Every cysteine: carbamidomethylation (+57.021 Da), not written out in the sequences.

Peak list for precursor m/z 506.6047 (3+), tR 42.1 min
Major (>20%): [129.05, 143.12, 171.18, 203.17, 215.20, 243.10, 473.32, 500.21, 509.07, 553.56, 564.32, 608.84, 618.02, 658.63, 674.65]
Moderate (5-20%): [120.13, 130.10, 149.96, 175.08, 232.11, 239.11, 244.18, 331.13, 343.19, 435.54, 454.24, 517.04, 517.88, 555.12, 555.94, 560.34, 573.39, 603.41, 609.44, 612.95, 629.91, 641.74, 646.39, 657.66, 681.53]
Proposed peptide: GLIEACKSVNDKLA
Match confidence: high
Competing matches: none
Modifications: only the fixed ones | Monoisotopic mass: 1516.7919 Da | Intensity explained: 37% | Source protein: Malate dehydrogenase (mdh, A9W386) | Measured neutral mass: 1516.792 Da
Peak annotations: {"143.12": "a2", "171.18": "b2", "203.17": "y2", "331.13": "y3", "553.56": "y10²⁺", "560.34": "y5", "618.02": "y11²⁺", "658.63": "b12²⁺", "674.65": "y12²⁺"}

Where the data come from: The biological source of the sample is Methylorubrum extorquens PA1. Sample details: strain: PA1; material: bacterial cells. Cleavage enzyme: trypsin. Acquisition: HCD on Orbitrap Fusion. Fragment m/z values are accurate only to about 0.5.